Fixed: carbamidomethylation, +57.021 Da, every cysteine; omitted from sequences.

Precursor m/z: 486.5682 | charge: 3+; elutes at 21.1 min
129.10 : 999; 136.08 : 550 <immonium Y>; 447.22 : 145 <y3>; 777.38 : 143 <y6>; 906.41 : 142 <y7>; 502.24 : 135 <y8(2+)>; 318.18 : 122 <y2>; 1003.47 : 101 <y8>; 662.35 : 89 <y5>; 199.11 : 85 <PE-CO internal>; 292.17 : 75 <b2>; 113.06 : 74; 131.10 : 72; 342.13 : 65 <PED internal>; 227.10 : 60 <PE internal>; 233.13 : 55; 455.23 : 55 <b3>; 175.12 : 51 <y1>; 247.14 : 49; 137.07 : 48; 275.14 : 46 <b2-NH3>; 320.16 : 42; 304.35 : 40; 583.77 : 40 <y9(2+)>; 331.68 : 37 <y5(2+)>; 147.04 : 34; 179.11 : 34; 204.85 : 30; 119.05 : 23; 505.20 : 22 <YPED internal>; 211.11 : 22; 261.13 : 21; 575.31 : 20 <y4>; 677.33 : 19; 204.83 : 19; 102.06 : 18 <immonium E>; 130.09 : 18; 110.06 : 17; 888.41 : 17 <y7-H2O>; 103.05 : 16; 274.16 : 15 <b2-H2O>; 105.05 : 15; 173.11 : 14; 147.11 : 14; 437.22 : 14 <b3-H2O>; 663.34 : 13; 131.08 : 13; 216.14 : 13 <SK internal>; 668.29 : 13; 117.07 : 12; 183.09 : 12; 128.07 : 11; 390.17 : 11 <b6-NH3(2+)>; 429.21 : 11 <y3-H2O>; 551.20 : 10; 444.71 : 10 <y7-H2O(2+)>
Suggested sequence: YKYPEDSKEE[+14.0157]R [0.85] / other [0.15]
Modifications: methylation on E10
Molecular formula: C64H96N16O23
Monoisotopic mass: 1456.6834 Da
Error: -0.4 ppm
Backbone bonds with an ion: 9 of 10
From protein: Transglutaminase (AGAP009099, D2K8K8)
Residues whose order the peaks leave open: Y1-K2

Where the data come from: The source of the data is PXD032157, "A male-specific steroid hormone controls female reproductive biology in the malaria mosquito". Sample species: Anopheles gambiae str. PEST. Recorded for this sample: material: female atrium (lower reproductive tract); treatment: mated to unlabelled male; time: 24 hours post-mating; extract: pellet (insoluble fraction). The peptides come from proteins digested with trypsin. The instrument was Q Exactive HF, and the fragmentation method was HCD.